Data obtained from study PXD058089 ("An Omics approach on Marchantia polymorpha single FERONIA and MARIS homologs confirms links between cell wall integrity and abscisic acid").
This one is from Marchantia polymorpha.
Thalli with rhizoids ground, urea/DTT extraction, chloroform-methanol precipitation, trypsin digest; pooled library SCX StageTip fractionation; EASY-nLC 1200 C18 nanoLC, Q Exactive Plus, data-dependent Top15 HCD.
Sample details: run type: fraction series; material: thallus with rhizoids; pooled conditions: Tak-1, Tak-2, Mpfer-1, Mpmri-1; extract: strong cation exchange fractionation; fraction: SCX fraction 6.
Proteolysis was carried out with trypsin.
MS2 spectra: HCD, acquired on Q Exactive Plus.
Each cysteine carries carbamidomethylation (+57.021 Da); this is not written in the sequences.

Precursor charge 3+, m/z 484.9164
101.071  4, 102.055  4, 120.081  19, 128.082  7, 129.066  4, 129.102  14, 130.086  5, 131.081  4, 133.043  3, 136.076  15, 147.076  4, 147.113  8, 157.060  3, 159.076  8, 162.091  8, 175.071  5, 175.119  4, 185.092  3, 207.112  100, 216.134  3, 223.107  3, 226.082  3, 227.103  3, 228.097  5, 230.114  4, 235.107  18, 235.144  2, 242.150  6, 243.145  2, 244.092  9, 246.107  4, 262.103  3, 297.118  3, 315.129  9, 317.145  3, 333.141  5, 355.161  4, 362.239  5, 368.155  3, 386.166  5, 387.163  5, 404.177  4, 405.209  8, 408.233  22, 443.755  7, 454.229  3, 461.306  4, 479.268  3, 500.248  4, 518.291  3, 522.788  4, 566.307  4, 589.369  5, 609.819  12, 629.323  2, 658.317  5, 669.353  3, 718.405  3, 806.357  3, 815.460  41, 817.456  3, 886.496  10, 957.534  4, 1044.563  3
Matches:
  SFSSSAAPEQVSKK - high
Formula: C62H101N17O23; Monoisotopic mass: 1451.7256 Da; Backbone bonds with an ion: 11 of 13; Observed mass: 1451.727 Da; Order taken from the database: S1-F2, S12-K13
Ions assigned:
101.071  4 [Imm-Q], 102.055  4 [Imm-E], 120.081  19 [Imm-F], 128.082  7 [?], 129.066  4 [?], 129.102  14 [y1-H2O], 130.086  5 [y1-NH3], 131.081  4 [internal SA-CO], 133.043  3 [?], 136.076  15 [?], 147.076  4 [internal SS-CO], 147.113  8 [y1], 157.060  3 [internal SS-H2O], 159.076  8 [internal SA], 162.091  8 [?], 175.071  5 [internal SS], 175.119  4 [?], 185.092  3 [?], 207.112  100 [a2], 216.134  3 [internal SK], 223.107  3 [?], 226.082  3 [?], 227.103  3 [internal PE], 228.097  5 [internal SSA-H2O], 230.114  4 [internal SAA], 235.107  18 [b2], 235.144  2 [?], 242.150  6 [?], 243.145  2 [?], 244.092  9 [internal SSS-H2O], 246.107  4 [internal SSA], 262.103  3 [internal SSS], 297.118  3 [?], 315.129  9 [?], 317.145  3 [internal SSAA], 333.141  5 [internal SSSA], 355.161  4 [internal PEQ], 362.239  5 [y3], 368.155  3 [?], 386.166  5 [?], 387.163  5 [?], 404.177  4 [?], 405.209  8 [?], 408.233  22 [y7^2+], 443.755  7 [y8^2+], 454.229  3 [internal PEQV], 461.306  4 [y4], 479.268  3 [y9^2+], 500.248  4 [?], 518.291  3 [?], 522.788  4 [y10^2+], 566.307  4 [y11^2+], 589.369  5 [y5], 609.819  12 [y12^2+], 629.323  2 [?], 658.317  5 [?], 669.353  3 [internal PEQVSK], 718.405  3 [y6], 806.357  3 [?], 815.460  41 [y7], 817.456  3 [?], 886.496  10 [y8], 957.534  4 [y9], 1044.563  3 [y10]